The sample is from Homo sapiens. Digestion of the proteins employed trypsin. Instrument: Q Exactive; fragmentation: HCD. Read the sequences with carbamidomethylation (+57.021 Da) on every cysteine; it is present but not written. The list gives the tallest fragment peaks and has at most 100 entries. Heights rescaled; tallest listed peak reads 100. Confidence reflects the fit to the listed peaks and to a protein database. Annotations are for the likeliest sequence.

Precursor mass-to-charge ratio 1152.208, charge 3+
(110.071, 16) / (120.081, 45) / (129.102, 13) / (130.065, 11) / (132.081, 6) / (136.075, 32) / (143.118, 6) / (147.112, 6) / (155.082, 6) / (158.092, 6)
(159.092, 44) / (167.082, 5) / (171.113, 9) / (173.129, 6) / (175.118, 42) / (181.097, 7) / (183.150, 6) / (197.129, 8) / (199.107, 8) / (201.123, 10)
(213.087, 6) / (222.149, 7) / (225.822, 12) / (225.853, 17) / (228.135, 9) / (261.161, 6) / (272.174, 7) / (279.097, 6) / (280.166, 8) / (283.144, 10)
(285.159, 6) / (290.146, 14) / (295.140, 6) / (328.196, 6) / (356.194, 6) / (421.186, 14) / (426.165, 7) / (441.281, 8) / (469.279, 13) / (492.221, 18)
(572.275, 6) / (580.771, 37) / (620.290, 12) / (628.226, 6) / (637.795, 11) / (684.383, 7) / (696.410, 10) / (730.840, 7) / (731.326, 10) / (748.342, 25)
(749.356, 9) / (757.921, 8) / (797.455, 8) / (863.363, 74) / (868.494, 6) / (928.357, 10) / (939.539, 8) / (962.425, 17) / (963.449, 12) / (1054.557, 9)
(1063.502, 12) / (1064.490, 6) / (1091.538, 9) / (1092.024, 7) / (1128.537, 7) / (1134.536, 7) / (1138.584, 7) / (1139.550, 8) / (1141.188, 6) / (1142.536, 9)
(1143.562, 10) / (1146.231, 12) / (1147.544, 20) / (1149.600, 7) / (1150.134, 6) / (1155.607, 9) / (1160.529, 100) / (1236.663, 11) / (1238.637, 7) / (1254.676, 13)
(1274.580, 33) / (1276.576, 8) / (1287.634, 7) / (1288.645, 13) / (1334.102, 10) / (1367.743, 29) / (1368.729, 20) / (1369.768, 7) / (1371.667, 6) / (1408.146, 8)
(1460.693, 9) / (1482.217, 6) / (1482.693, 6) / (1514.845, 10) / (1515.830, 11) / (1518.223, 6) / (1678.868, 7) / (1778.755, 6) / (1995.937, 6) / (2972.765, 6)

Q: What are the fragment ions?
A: y1 = 175.12, y2 = 290.15, y3 = 421.19, y4 = 492.22, y5 = 620.29, y6 = 748.34, y7 = 863.36, y8 = 962.43, y9 = 1063.50, y10 = 1160.53, y10++ = 580.77, y11 = 1274.58, y11++ = 637.80, y12++ = 730.84, y31+++ = 1128.54, b5 = 356.19, b6 = 469.28, b8 = 696.41, b9 = 797.46, b10 = 868.49, b11 = 939.54, b12 = 1054.56, b13 = 1155.61, b14 = 1254.68, b15 = 1367.74, b16 = 1514.85, y6-NH3 = 731.33, y10-H2O = 1142.54, b13-NH3 = 1138.58, b14-H2O = 1236.66, a3 = 158.09, a5 = 328.20, a6 = 441.28, p-H2O+++ = 1146.23, int. GL-CO = 143.12, int. GL = 171.11, int. TV-CO = 173.13, int. PT-H2O = 181.10, int. PT = 199.11, int. TV = 201.12, int. IN = 228.14, int. IF = 261.16, int. YD = 279.10, int. FYD = 426.17, Imm-F = 120.08, Imm-Y = 136.08, Imm-W = 159.09

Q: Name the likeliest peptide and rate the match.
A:
1. AGGLGINLTAADTVIFYDSDWNPTVDQQAMDR: 0.99